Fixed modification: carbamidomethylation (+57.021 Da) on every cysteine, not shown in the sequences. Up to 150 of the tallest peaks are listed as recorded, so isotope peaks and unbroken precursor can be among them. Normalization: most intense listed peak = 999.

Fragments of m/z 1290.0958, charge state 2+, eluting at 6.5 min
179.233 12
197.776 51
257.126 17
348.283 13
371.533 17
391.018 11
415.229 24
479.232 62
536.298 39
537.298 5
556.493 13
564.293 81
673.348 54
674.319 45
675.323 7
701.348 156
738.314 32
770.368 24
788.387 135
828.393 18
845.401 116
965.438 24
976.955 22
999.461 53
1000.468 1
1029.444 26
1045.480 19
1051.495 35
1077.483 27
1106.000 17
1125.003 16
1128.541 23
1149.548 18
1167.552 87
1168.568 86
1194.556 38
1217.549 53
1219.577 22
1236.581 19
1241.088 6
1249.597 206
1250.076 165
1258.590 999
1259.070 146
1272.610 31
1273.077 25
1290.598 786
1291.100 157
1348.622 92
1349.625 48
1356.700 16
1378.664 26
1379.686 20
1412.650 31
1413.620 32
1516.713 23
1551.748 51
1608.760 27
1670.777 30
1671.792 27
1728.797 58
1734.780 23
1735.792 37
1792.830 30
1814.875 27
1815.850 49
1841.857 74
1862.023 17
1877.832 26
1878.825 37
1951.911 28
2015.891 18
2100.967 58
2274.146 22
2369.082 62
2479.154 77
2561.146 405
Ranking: {"AANLGHHSGPGPAPNTAGPHGSDM[Oxidation]ANK": "90%"}
Modifications: oxidation on M24
Calculated mass: 2578.1731 Da
Explained intensity: 26%
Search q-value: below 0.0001
Observed mass: 2578.177 Da
Stretches of unproven order: A1-N3, L4-H6, P10-G11, P12-A13, P14-N15, T16-A17, G18-H20, G21-D23, M24-K27
Peak labels: 701.348 b7, 788.387 b8, 845.401 b9, 1348.622 y14-CH4SO, 1167.552 b13, 564.293 b6, 1841.857 b20, 2369.082 b26-CH4SO, 479.232 y4, 2100.967 b23, 999.461 b11, 1349.625 y14-CH4SO+i, 536.298 a6, 1735.792 y18+i, 1878.825 y20, 738.314 y7, 1412.650 y14, 1951.911 y21-CH4SO, 1378.664 b15, 1029.444 y10, 770.368 b8-H2O, 415.229 y4-CH4SO, 1516.713 y16-CH4SO, 1734.780 y18, 1149.548 b13-H2O, 2015.891 y21, 257.126 b3, 537.298 a6+i, 1000.468 b11+i

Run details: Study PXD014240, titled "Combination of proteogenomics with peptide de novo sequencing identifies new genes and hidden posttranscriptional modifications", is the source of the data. The sample is from Sordaria macrospora. Sample details: strain: R19027 (wild type); genotype: wild type; genome: PRJNA391581; material: mycelium; time: 7 days; medium: BMM liquid medium; method: trypsin digestion, pH 8. Digest: trypsin.